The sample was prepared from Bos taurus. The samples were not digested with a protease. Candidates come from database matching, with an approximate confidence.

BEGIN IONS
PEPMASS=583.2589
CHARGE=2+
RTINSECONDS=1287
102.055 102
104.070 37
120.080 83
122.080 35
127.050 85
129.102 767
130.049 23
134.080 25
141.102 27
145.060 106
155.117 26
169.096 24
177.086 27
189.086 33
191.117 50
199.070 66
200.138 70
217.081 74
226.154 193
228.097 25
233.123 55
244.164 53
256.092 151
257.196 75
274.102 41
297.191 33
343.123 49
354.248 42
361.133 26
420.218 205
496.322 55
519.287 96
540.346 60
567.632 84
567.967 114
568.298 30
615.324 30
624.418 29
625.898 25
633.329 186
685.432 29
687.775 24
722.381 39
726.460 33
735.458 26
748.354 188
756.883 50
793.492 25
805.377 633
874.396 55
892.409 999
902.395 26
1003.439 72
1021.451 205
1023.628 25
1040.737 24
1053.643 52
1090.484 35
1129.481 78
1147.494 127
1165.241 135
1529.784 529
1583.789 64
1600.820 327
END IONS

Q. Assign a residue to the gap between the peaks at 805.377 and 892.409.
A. The gap comes to 87.032. The residue that fits is serine (S), residue mass 87.032.

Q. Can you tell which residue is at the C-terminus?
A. Alanine (A).

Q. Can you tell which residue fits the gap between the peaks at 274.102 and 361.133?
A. That is a gap of 87.031, so it matches serine (S) (residue mass 87.032).

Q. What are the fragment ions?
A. 177.086 -> y2, 420.218 -> y4, 519.287 -> y5, 633.329 -> y6, 748.354 -> y7, 805.377 -> y8, 892.409 -> y9, 1021.451 -> y10, 145.060 -> b2, 274.102 -> b3, 361.133 -> b4, 902.395 -> b9, 615.324 -> y6-18, 874.396 -> y9-18, 1003.439 -> y10-18, 127.050 -> b2-18, 256.092 -> b3-18, 343.123 -> b4-18, 189.086 -> internal SE-28, 199.070 -> internal SE-18, 217.081 -> internal SE, 102.055 -> imm. E

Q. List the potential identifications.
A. GSESGDNVRSSA [99%]

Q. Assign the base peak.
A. For m/z 892.409, the assignment is y9: the last 9 residues (SGDNVRSSA), charge 1+.